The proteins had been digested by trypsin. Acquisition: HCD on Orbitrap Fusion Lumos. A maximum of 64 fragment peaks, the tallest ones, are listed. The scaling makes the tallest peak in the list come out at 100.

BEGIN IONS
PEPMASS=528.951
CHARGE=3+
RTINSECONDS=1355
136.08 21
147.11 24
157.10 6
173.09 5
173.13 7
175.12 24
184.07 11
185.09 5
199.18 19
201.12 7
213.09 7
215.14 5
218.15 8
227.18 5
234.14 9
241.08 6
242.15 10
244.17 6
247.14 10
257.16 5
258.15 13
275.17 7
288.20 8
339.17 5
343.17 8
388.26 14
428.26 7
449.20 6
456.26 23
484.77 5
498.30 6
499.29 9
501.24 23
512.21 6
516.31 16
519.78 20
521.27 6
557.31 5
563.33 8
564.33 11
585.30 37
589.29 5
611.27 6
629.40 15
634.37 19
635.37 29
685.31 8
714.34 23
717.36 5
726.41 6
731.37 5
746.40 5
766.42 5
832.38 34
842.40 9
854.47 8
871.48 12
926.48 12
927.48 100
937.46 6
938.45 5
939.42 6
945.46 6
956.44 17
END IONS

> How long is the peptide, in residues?
Residue count: 13.

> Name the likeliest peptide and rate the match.
GRELEEQNLQLQK
How sure: 99%
Competing matches: none found

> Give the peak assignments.
585.30,b5
147.11,y1
714.34,b6
456.26,b4
956.44,b8
516.31,y4
629.40,y5
388.26,y3
258.15,y2-NH3
499.29,y4-NH3
842.40,b7
854.47,y7-NH3
343.17,b3
275.17,y2
428.26,a4
939.42,b8-NH3
498.30,y4-H2O
726.41,y6-NH3
257.16,y2-H2O
557.31,a5